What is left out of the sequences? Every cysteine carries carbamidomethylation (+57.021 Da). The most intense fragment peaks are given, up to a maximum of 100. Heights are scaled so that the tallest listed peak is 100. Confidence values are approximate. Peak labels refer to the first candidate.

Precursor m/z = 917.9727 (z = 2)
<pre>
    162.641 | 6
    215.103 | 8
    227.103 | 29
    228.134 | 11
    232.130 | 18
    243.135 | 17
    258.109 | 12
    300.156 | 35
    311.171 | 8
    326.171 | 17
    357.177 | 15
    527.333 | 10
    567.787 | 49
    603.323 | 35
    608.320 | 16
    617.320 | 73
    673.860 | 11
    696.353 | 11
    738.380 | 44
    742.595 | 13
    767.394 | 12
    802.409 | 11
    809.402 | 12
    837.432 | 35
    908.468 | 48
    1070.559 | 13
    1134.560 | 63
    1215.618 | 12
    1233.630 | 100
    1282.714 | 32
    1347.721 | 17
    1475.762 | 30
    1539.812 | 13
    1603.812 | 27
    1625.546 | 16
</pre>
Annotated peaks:
* 232.130 = y2
* 527.333 = b5
* 837.432 = b7
* 908.468 = b8
* 1134.560 = b10
* 567.787 = b10²⁺
* 1233.630 = b11
* 617.320 = b11²⁺
* 673.860 = b12²⁺
* 1475.762 = b13
* 738.380 = b13²⁺
* 1603.812 = b15
* 802.409 = b15²⁺
* 215.103 = y2-NH3
* 1070.559 = b10-CH4SO
* 1215.618 = b11-H2O
* 608.320 = b11-H2O²⁺
* 1282.714 = b12-CH4SO
* 1539.812 = b15-CH4SO
* 227.103 = PE internal
* 228.134 = GAV internal
* 243.135 = LE internal
* 258.109 = EGA internal
* 300.156 = LEG internal
* 326.171 = PEV internal
* 357.177 = EGAV internal
ID: VGTIRYM[Oxidation]APEVLEGAVN (confidence 0.99)
Elemental formula: C80H131N21O26S
Precursor mass error: +0.7 ppm
Explained intensity: 85%
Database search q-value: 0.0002
Taxon: Mus musculus
Residues whose order the peaks leave open: V1-R5, Y6-M7, P9-E10, G14-A15, V16-N17

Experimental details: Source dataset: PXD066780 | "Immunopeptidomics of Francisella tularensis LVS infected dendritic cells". A protease was not used on the sample before the peptides were measured. Spectra were acquired on Q Exactive.